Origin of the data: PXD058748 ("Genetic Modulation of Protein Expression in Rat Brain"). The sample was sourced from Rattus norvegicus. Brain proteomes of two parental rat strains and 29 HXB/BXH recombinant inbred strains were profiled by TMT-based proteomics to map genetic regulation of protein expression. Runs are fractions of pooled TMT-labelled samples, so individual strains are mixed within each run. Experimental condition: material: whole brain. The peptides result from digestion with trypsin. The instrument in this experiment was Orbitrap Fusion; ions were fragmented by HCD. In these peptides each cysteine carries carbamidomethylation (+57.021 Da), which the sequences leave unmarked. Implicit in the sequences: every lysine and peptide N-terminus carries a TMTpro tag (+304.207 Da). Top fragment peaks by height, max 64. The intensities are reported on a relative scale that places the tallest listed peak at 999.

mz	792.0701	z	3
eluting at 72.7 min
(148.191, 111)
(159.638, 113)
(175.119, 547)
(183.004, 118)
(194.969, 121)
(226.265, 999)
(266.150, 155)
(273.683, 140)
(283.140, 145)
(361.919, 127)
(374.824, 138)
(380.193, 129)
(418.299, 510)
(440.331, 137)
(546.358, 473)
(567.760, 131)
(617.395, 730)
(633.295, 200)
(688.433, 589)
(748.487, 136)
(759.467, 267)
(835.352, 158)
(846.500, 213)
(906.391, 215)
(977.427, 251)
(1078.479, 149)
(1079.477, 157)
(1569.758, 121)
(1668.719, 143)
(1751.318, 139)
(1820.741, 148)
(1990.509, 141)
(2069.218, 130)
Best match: IQAAASPPANATAASDTNAGDR 99%
Mods: only the fixed ones
Formula: C91[13C]7H161N29[15N]2O37
Intensity explained: 61%
Cleavages seen: 12 of 21
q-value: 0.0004
Protein match: Glycogen synthase kinase-3 beta (Gsk3b, P18266)
Position in protein: 384-405
Precursor neutral mass: 2373.188 Da
Fragment annotation:
- 175.119: y1
- 266.150: internal PPA
- 283.140: internal PAN
- 380.193: internal PPAN
- 418.299: b1
- 546.358: b2
- 617.395: b3
- 633.295: y6
- 688.433: b4
- 759.467: b5
- 835.352: y8
- 846.500: b6
- 906.391: y9
- 977.427: y10
- 1078.479: y11
- 1079.477: y11 13C